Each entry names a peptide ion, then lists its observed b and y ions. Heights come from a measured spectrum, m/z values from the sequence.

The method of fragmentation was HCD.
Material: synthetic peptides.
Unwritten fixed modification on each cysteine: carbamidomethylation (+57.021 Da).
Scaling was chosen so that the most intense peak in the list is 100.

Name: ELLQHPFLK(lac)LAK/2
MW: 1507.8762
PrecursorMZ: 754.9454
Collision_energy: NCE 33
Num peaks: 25
147.113 17 y(1)
218.150 19 y(2)
243.134 31 b(2)
331.234 9 y(3)
356.218 7 b(3)
444.781 3 y(7) 2+
484.277 5 b(4)
513.311 12 y(8) 2+
531.350 11 y(4)
577.340 2 y(9) 2+
589.832 2 b(9) 2+
621.336 18 b(5)
633.882 6 y(10) 2+
644.434 6 y(5)
690.424 2 y(11) 2+
791.503 8 y(6)
865.457 3 b(7)
888.555 100 y(7)
978.541 10 b(8)
1025.614 30 y(8)
1153.673 7 y(9)
1178.657 15 b(9)
1266.757 5 y(10)
1291.741 5 b(10)
1362.778 4 b(11)

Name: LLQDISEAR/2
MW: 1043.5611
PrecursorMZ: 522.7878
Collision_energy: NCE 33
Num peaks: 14
175.119 9 y(1)
227.175 16 b(2)
246.156 25 y(2)
288.161 2 y(5) 2+
355.234 3 b(3)
375.199 8 y(3)
409.704 3 y(7) 2+
462.231 44 y(4)
466.246 1 y(8) 2+
470.261 3 b(4)
575.315 40 y(5)
690.342 66 y(6)
818.400 100 y(7)
931.484 15 y(8)

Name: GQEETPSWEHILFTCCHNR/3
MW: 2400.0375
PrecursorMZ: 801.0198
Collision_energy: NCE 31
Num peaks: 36
175.119 19 y(1)
186.087 100 b(2)
213.614 1 y(3) 2+
289.162 9 y(2)
293.629 1 y(4) 2+
315.130 28 b(3)
373.645 1 y(5) 2+
424.169 2 y(6) 2+
426.221 14 y(3)
444.173 8 b(4)
497.703 3 y(7) 2+
545.220 6 b(5)
554.245 5 y(8) 2+
586.251 6 y(4)
610.787 4 y(9) 2+
679.316 17 y(10) 2+
729.305 2 b(7)
743.838 3 y(11) 2+
746.282 12 y(5)
836.877 8 y(12) 2+
847.330 24 y(6)
880.393 5 y(13) 2+
928.920 62 y(14) 2+
979.443 28 y(15) 2+
988.419 1 b(16) 2+
994.398 37 y(7)
1043.965 4 y(16) 2+
1107.482 40 y(8)
1108.486 54 y(17) 2+
1220.566 15 y(9)
1357.625 11 y(10)
1407.654 1 b(12)
1486.668 6 y(11)
1672.747 1 y(12)
1759.779 2 y(13)
1856.832 1 y(14)

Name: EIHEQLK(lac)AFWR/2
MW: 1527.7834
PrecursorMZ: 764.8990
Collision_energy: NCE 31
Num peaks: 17
175.119 100 y(1)
243.134 17 b(2)
361.198 21 y(2)
380.193 43 b(3)
508.267 24 y(3)
509.235 13 b(4)
579.304 32 y(4)
637.294 15 b(5)
643.836 78 y(9) 2+
700.378 10 y(10) 2+
750.378 5 b(6)
779.420 30 y(5)
892.504 29 y(6)
950.494 8 b(7)
1020.562 53 y(7)
1149.605 74 y(8)
1286.664 15 y(9)

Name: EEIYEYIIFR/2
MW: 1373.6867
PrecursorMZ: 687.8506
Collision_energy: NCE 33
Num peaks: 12
175.119 25 y(1)
259.092 60 b(2)
322.187 14 y(2)
372.177 6 b(3)
435.271 22 y(3)
548.355 25 y(4)
711.419 63 y(5)
827.346 1 b(6)
840.461 66 y(6)
1003.525 100 y(7)
1116.609 34 y(8)
1245.651 1 y(9)